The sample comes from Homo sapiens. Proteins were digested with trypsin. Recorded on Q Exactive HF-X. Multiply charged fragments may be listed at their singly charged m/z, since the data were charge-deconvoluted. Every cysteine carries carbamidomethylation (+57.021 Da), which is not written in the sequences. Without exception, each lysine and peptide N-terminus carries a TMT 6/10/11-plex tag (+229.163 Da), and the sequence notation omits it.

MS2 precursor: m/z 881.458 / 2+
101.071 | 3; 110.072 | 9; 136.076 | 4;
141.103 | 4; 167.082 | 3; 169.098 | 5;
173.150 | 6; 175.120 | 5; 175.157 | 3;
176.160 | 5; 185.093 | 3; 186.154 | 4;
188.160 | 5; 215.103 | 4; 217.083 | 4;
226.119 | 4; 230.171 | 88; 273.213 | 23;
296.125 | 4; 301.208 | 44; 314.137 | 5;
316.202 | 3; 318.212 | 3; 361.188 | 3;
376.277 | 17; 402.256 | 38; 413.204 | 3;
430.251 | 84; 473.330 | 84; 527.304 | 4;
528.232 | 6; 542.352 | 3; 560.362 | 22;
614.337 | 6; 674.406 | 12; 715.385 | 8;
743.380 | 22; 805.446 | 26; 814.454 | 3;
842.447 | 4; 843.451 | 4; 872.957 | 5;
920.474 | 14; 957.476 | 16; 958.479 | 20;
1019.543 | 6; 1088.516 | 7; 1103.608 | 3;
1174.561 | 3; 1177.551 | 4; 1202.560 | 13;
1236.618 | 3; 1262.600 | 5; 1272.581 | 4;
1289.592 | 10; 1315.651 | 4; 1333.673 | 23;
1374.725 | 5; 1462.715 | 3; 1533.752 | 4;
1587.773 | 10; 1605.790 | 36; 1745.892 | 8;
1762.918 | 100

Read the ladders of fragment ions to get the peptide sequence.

Precursor m/z = 881.458, charge = 2+, neutral mass = 1760.901 Da.

For the y series, read from the C-terminus and start from water plus a proton (19.018):
y1 376.277: +357.259 = K(+229.16)
y2 473.330: +97.053 = P
y3 560.362: +87.032 = S
y4 674.406: +114.044 = N
y5 805.446: +131.040 = M
y6 920.474: +115.028 = D
y7 1019.543: +99.069 = V
Going from the last y ion to the whole peptide (MH+): 742.37 = residues not identified by this step

The b ions, taken from the N-terminus, build up from a proton (1.007):
b1 301.208: +300.201 = A with the terminal +229.16
b2 430.251: +129.043 = E
b3 527.304: +97.053 = P
b4 614.337: +87.033 = S
b5 743.380: +129.043 = E
b6 842.447: +99.067 = V
b7 957.476: +115.029 = D
b8 1088.516: +131.040 = M
b9 1202.560: +114.044 = N
b10 1289.592: +87.032 = S
Step from the last b ion to MH+ less water: 454.31 = a gap that fits K(+229.16) + P (order open)

The matched peptide reads AEPSEVDMNSPK and has a calculated mass of 1760.902 Da.

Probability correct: 0.99
Annotation:
whole tag	230.171
y2+	473.330
b2+	430.251
b1+	301.208
a2+	402.256
y5+	805.446
a1+	273.213
b5+	743.380
y3+	560.362
y1+	376.277
b7+	957.476
y6+	920.474
b9+	1202.560
y4+	674.406
b10+	1289.592
a5+	715.385
b8+	1088.516
y7+	1019.543
b4+	614.337
int. PSEVD	528.232
int. EPS	314.137
y10-NH3+	1315.651
b3+	527.304
int. VD	215.103
b6+	842.447
int. EPS-H2O	296.125
int. SE	217.083
int. PS	185.093
y3-H2O+	542.352
int. PSEV	413.204
a9+	1174.561
a6+	814.454
int. PS-H2O	167.082